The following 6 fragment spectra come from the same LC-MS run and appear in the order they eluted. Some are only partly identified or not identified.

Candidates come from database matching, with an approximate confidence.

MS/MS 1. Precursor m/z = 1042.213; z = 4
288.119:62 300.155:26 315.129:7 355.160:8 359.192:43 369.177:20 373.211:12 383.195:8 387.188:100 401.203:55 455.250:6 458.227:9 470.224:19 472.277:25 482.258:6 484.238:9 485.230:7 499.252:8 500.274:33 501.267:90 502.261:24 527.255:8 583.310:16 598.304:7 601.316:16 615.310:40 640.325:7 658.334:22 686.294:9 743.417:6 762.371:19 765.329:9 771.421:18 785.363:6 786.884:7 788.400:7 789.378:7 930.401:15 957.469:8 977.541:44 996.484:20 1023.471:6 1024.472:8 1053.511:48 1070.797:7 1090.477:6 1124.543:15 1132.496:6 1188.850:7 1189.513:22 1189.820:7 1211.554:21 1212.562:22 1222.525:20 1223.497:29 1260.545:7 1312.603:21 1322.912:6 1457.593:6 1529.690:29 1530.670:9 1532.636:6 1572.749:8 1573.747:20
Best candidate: VTGEITGLADGEHGFHVHEFGDNTN[Deamidated]GC[Carbamidomethyl]TSAGPHFNPEQK as its M+1 isotope
Match confidence: 0.75
Alternatives: VTGEITGLADGEHGFHVHEFGDN[Deamidated]TNGC[Carbamidomethyl]TSAGPHFNPEQK as its M+1 isotope [0.10]
Ion assignments, assuming the first: int(TGE) (288.119), int(GEI) (300.155), int(PEQ) (355.160), a4 (359.192), b4-H2O (369.177), b4 (387.188), int(TGEI) (401.203), a5 (472.277), b5-H2O (482.258), y4-NH3 (484.238), b5 (500.274), y4 (501.267), y9²⁺ (527.255), b6-H2O (583.310), b6 (601.316), y5 (615.310), b7-H2O (640.325), b7 (658.334), y6 (762.371), y14²⁺ (765.329), b8 (771.421), y17²⁺ (930.401), y8 (996.484), y9 (1053.511), y10 (1124.543), y33³⁺ (1188.850), y34³⁺ (1222.525), y12 (1312.603), y14 (1529.690)

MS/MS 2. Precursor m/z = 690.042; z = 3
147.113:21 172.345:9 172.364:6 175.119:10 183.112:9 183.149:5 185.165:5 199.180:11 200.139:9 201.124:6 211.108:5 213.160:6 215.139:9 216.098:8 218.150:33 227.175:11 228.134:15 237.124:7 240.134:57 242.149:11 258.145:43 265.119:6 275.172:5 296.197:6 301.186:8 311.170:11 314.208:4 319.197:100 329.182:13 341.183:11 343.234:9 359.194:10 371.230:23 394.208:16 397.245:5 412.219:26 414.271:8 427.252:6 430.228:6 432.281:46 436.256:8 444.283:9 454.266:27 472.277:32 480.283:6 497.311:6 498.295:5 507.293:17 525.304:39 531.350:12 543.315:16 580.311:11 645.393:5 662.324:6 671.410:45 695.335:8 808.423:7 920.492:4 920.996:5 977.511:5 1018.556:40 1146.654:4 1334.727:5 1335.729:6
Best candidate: INTYLQSTKPIIDLYER as its M+1 isotope
Match confidence: 0.99
Modifications: none | Matched intensity: 18% | Protein: UMP-CMP kinase (CMPK1, H0ZE11) | Location: 152-168
Ion assignments: y1 (175.119), a2 (200.139), b2-NH3 (211.108), b2 (228.134), a3 (301.186), b3-H2O (311.170), b3 (329.182), y4 (580.311), y5 (695.335), y6 (808.423), y15²⁺ (920.492), y15²⁺+i (920.996), y16²⁺ (977.511), y8 (1018.556), y9 (1146.654), y11 (1334.727), y11+i (1335.729)

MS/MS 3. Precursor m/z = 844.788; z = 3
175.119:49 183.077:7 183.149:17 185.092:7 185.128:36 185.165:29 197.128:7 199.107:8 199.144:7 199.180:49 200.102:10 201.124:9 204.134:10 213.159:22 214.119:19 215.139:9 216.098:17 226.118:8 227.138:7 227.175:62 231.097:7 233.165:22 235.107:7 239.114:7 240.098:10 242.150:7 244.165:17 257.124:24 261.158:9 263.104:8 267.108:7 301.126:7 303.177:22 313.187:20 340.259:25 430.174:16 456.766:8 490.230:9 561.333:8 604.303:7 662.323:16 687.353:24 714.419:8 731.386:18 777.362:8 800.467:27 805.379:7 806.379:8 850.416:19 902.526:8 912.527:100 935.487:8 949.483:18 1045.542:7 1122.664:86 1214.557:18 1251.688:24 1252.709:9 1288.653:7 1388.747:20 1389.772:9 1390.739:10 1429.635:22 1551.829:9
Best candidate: LAQQYYLVYHEPIPTAQLVQR as its M+2 isotope
Match confidence: 0.99
Modifications: none | Matched intensity: 37% | Protein: Proteasome 20S subunit alpha 2 (PSMA2, H0YUB6) | Location: 157-177
Ion assignments: y1 (175.119), b2 (185.128), y2 (303.177), b3 (313.187), int(YHE) (430.174), y8²⁺ (456.766), b5 (604.303), y6 (714.419), y8 (912.527), b16-H2O²⁺ (935.487), y17²⁺ (1045.542), y10 (1122.664), y11 (1251.688), y12 (1388.747), y13 (1551.829)

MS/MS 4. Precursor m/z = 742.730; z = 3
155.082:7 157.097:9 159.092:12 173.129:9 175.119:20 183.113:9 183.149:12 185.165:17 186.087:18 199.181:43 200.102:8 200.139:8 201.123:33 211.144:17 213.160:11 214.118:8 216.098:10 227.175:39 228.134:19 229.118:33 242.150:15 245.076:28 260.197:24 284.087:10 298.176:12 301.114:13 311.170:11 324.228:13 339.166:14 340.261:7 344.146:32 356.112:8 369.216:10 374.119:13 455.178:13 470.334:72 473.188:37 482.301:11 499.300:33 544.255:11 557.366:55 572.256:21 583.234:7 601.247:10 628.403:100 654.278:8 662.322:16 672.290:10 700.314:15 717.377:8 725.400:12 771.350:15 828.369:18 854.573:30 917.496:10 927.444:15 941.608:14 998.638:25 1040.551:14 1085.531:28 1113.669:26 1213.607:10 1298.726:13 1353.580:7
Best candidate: VEDEVQAGVGQDGSLLASPLLK as its M+1 isotope
Match confidence: 0.99
Modifications: none | Matched intensity: 70% | Protein: SLC35A4 upstream open reading frame protein (LOC100220927, A0A674H5S4) | Location: 28-49
Ion assignments: int(GV) (157.097), int(PL-CO) (183.149), int(GQ) (186.087), int(LL-CO) (199.181), int(QA) (200.102), int(VQ-CO) (200.139), a2 (201.123), int(PL) (211.144), int(GVG) (214.118), int(LL) (227.175), int(VQ) (228.134), b2 (229.118), int(ED) (245.076), y2 (260.197), int(SPL) (298.176), int(GQD) (301.114), int(PLL) (324.228), b3 (344.146), int(EDE-H2O) (356.112), int(LASP) (369.216), int(EDE) (374.119), b4-H2O (455.178), y4 (470.334), b4 (473.188), y5 (557.366), b5 (572.256), y6 (628.403), b6 (700.314), b7 (771.350), b8 (828.369), y8 (854.573), b9 (927.444), y9 (941.608), y10 (998.638), y13 (1298.726), b14-H2O (1353.580)

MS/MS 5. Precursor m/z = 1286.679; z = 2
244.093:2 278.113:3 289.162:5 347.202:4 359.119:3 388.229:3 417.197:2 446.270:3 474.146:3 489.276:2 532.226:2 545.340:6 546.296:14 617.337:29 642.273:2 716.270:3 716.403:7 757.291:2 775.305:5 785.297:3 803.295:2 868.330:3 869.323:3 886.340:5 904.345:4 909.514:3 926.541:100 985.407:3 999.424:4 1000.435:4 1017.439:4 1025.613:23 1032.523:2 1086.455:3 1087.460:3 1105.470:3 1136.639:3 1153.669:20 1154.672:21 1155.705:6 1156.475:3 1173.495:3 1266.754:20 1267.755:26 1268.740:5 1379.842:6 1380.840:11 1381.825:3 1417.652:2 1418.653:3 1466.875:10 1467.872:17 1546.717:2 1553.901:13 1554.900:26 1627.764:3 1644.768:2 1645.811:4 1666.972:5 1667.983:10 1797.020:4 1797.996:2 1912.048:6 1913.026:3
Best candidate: TSIDDQDELSSLLQVPLVAGTVNR as its M+2 isotope
Match confidence: 0.99
Modifications: none | Matched intensity: 85% | Protein: Eukaryotic translation initiation factor 6 (EIF6, H0YZL0) | Location: 257-280
Ion assignments: int(DQ) (244.093), y2 (289.162), int(DDQ) (359.119), y3 (388.229), b4 (417.197), int(DDQD) (474.146), y4 (489.276), b5 (532.226), y5 (546.296), y6 (617.337), b6-H2O (642.273), y7 (716.403), b7-H2O (757.291), b7 (775.305), b8-H2O (886.340), b8 (904.345), y9-NH3 (909.514), y9 (926.541), b9-H2O (999.424), b9-H2O+i (1000.435), b9 (1017.439), y10 (1025.613), b10-H2O (1086.455), b10-H2O+i (1087.460), y11-NH3 (1136.639), y11 (1153.669), y11+i (1154.672), b11-H2O (1173.495), y12 (1266.754), y12+i (1267.755), y13 (1379.842), y13+i (1380.840), b13 (1417.652), b13+i (1418.653), y14 (1466.875), y14+i (1467.872), y15 (1553.901), y15+i (1554.900), b15-NH3 (1627.764), y16 (1666.972), y16+i (1667.983)

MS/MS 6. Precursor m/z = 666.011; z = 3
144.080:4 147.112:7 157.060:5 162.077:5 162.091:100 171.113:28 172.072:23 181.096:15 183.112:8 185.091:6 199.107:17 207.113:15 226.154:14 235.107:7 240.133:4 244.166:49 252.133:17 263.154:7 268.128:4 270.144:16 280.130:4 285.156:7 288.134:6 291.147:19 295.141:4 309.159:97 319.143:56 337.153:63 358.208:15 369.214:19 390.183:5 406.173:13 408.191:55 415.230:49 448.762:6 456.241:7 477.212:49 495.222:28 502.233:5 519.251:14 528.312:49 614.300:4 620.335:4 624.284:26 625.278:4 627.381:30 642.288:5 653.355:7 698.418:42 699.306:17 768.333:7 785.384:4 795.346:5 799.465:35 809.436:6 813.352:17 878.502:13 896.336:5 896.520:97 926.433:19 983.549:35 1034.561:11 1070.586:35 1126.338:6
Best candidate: [Acetyl]-FFASFGNLSSPTAVLGNPK
Match confidence: 0.90
Modifications: acetylation on the N-terminus | Matched intensity: 89%
Ion assignments: y1 (147.112), a1 (162.091), int(AV) (171.113), int(GN) (172.072), int(PT-H2O) (181.096), int(SP) (185.091), int(PT) (199.107), int(SF-CO) (207.113), y2-H2O (226.154), int(SF) (235.107), y2 (244.166), int(PTA-H2O) (252.133), int(PTA) (270.144), int(GNL) (285.156), a2 (309.159), b2-H2O (319.143), b2 (337.153), y3 (358.208), int(PTAV) (369.214), b3-H2O (390.183), int(SFGN) (406.173), b3 (408.191), y4 (415.230), y9²⁺ (448.762), b4-H2O (477.212), b4 (495.222), y5 (528.312), a5 (614.300), b5-H2O (624.284), y6 (627.381), b5 (642.288), y7 (698.418), b6 (699.306), b7-H2O (795.346), y8 (799.465), b7 (813.352), y9-H2O (878.502), y9 (896.520), b8 (926.433), y10 (983.549), y11 (1070.586)

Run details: The specimen is from Taeniopygia guttata. Recorded for this sample: run type: fraction series; extract: RIPA buffer protein extract, SDS-PAGE in-gel tryptic digest. Protease used: trypsin. The measurements used Q Exactive as the mass spectrometer and HCD for fragmentation.